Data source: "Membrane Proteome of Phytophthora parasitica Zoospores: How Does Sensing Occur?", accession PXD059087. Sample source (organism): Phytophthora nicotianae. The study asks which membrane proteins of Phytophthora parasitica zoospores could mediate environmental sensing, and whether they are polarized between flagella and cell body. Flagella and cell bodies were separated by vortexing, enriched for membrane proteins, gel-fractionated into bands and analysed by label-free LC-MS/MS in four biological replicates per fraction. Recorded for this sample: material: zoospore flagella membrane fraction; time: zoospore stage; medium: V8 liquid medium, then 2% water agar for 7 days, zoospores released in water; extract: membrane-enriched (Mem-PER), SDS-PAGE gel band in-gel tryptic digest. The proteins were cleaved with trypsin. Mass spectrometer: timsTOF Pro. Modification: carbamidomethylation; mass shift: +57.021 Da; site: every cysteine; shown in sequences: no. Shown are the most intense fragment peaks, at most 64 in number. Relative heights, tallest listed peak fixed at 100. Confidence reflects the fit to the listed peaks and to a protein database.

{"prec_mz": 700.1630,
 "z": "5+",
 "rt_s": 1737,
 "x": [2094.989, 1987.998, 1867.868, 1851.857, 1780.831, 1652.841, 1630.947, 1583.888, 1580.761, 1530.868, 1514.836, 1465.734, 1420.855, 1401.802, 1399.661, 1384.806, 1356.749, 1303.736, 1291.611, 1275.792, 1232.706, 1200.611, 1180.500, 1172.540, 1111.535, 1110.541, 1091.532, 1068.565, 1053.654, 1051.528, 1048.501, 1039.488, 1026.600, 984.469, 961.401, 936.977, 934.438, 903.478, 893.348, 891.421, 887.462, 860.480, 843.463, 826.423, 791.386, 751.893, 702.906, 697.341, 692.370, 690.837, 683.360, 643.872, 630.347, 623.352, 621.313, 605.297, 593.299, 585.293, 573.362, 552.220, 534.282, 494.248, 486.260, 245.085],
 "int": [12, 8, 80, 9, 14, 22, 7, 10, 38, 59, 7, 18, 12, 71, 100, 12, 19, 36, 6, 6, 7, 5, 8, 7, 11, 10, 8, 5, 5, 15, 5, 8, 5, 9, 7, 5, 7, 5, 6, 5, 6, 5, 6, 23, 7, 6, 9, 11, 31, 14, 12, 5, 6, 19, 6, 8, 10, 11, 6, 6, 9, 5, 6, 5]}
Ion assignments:
- 697.341: y5
- 1110.541: y8 +HYI
- 1465.734: y12
- 1580.761: y13 +D
- 1780.831: y15 +EA
- 1867.868: y16 +S
- 934.438: y16(2+)
- 2094.989: y18 +QV
- 623.352: b6
- 1232.706: b12
- 1303.736: b13 +A
- 1530.868: b15 +VQ
- 1039.488: y18-NH3(2+)
- 1384.806: b14-H2O
- 1111.535: y8 isotope
Proposed sequence: VSVHTVPKPTVSAVQVSEADANAVHYIYVCQK, probability 90%
Mods: only the fixed ones
Elemental formula: C155H246N42O48S
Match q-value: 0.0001